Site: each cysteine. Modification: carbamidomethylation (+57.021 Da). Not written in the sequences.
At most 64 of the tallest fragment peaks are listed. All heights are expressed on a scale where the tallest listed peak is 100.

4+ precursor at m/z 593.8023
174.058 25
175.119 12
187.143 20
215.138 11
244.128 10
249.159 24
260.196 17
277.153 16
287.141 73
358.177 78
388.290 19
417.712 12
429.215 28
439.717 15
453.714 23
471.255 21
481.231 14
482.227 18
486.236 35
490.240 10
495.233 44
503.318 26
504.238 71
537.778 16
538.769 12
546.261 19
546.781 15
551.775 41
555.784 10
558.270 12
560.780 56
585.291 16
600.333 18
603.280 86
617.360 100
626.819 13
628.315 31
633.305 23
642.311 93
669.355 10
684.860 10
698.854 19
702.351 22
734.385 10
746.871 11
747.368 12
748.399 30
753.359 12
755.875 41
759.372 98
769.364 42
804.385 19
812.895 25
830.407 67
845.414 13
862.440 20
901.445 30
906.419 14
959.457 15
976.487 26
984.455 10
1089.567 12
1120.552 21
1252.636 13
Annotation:
y2 +IK: 260.196
y3 +K: 388.290
y4 +D: 503.318
y5 +N: 617.360
y6 +M: 748.399
y7 +N: 862.440
y8 +N: 976.487
y9 +I: 1089.567
y10 +Y: 1252.636
y10^2+: 626.819
b1 +(ac)-M: 174.058
b4 +DIR: 558.270
b6 +PN: 769.364
b7 +H: 906.419
b7^2+: 453.714
b8^2+ +T: 504.238
b9 +I: 1120.552
b9^2+: 560.780
b10^2+ +Y: 642.311
b11^2+ +I: 698.854
b12^2+ +N: 755.875
b13^2+ +N: 812.895
y5-NH3: 600.333
y7-NH3: 845.414
y8-NH3: 959.457
b8-H2O^2+: 495.233
b9-H2O^2+: 551.775
b10-H2O^2+: 633.305
b12-H2O^2+: 746.871
b12-NH3^2+: 747.368
b13-NH3^2+: 804.385
internal-TI-CO: 187.143
internal-TI: 215.138
internal-DK: 244.128
internal-IY-CO: 249.159
internal-IY: 277.153
internal-NDK: 358.177
internal-NDKI: 471.255
Sequences that fit:
1) (ac)-MDIRPNHTIYINNMNDKIK	high
PTMs: acetylation on the N-terminus
Calculated monoisotopic mass: 2371.1777 Da
Mass error: +1.0 ppm
From protein: U2 small nuclear ribonucleoprotein B'' (Snrpb2, Q9CQI7)
Protein's organism: Mus musculus
Neutral mass: 2371.180 Da

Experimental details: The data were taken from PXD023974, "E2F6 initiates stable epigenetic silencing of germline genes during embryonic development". Sample organism: Mus musculus. The sample: strain: E14TG2a embryonic stem cells; material: nuclear extract; genotype: 3xHA-E2F6 expressing; treatment: anti-HA immunoprecipitation. Data were collected on Q Exactive Plus.